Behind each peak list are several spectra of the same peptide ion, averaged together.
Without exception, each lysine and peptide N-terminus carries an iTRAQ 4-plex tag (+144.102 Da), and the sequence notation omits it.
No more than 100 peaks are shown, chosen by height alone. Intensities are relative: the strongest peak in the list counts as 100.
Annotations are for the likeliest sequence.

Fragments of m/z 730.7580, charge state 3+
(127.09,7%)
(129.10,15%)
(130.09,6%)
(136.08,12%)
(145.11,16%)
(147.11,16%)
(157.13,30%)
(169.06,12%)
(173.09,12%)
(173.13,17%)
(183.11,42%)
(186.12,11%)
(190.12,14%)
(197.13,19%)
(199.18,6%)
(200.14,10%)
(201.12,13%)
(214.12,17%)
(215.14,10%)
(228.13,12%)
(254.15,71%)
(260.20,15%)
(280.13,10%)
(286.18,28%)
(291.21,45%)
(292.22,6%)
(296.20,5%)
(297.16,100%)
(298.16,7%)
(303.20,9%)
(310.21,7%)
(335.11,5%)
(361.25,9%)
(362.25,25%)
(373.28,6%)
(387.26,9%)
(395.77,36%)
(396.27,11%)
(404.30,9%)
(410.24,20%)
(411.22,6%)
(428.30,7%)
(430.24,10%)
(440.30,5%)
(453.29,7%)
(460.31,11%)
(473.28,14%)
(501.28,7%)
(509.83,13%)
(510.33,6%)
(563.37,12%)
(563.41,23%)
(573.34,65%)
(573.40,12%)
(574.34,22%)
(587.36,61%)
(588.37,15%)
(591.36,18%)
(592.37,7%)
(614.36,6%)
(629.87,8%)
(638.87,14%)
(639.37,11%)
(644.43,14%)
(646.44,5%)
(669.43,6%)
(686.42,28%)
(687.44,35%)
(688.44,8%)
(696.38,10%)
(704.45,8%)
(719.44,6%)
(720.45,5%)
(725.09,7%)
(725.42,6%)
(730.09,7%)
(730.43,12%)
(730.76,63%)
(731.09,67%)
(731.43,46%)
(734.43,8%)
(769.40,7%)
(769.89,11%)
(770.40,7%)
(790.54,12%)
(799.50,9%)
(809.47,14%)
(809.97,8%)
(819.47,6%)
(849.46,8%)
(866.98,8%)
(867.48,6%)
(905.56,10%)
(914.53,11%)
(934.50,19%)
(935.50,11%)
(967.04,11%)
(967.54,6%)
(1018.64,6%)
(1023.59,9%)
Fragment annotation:
y1 +K: 291.21
y2 +K: 563.41
y4 +NL: 790.54
y4^2: 395.77
y5 +D: 905.56
y5^2: 453.29
y6 +L: 1018.64
y6^2: 509.83
y8^2 +EE: 638.87
y9^2 +D: 696.38
y11^2 +LL: 809.47
y12^2 +D: 866.98
y14^2 +SI: 967.04
b4: 573.34
b5 +L: 686.42
b6 +L: 799.50
b7 +D: 914.53
y4-NH3^2: 387.26
y8-H2O^2: 629.87
b3-H2O: 440.30
p-NH3^3: 725.09
p^3: 730.76
cleaved tag: 145.11
y1 isotope: 292.22
y4^2 isotope: 396.27
y6^2 isotope: 510.33
b4 isotope: 574.34
y8^2 isotope: 639.37
p-NH3^3 isotope: 725.42
p^3 isotope: 731.09
p^3 2nd isotope: 731.43
y11^2 isotope: 809.97
y12^2 isotope: 867.48
y14^2 isotope: 967.54
Top hit: LSIDLLDEELDNLKK
Match probability: 0.99
Not ruled out: none
Modified residues: only the fixed ones | Elemental formula: C89[13C]9H168N21[15N]3O31 | Theoretical neutral mass: 2189.2520 Da | Share of listed intensity explained: 39% | Bond coverage: 11 of 14 | Order not shown by the fragments: S2-I3, N12-L13

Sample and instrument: Species of origin: Plasmodium falciparum. Fragmentation was carried out by HCD.